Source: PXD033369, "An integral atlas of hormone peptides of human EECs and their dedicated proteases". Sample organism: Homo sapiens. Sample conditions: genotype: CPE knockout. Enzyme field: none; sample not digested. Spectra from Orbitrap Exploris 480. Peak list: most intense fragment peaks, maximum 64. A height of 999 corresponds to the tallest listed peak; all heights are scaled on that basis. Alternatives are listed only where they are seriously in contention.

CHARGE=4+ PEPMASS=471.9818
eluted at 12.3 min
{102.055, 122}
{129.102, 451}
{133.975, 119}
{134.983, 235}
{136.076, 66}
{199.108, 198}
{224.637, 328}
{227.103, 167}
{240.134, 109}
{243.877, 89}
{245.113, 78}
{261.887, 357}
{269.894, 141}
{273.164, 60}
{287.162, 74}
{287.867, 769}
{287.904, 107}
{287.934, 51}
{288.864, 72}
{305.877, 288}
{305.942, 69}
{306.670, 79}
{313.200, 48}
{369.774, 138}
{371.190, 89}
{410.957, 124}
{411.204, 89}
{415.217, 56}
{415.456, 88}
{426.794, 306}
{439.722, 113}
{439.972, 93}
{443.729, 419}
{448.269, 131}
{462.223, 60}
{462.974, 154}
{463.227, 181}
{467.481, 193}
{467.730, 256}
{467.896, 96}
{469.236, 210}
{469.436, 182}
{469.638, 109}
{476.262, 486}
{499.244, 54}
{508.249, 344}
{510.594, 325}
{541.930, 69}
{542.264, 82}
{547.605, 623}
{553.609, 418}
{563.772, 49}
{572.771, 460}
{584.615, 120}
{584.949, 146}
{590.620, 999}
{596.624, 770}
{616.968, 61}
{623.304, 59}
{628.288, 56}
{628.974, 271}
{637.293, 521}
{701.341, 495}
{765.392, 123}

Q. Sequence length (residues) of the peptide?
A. It contains 16 residues.

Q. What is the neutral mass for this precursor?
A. 1883.898 Da, from (m/z − 1.00728) × 4.

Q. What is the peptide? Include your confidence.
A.
1. PEEKKEEEGSANRRPE (near certain)

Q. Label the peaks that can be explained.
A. y2 (245.11), y7++ (415.22), y8++ (443.73), y9++ (508.25), y10++ (572.77), y11++ (637.29), y12++ (701.34), y12+++ (467.90), y13++ (765.39), y13+++ (510.59), y14+++ (553.61), y14++++ (415.46), y15+++ (596.62), b2 (227.10), b5++ (306.67), b6++ (371.19), b14+++ (547.61), y9-H2O++ (499.24), y10-H2O++ (563.77), y11-H2O++ (628.29), a2 (199.11), prec-H2O++++ (467.48), prec-NH3++++ (467.73), prec+++ (628.97), immonium E (102.06)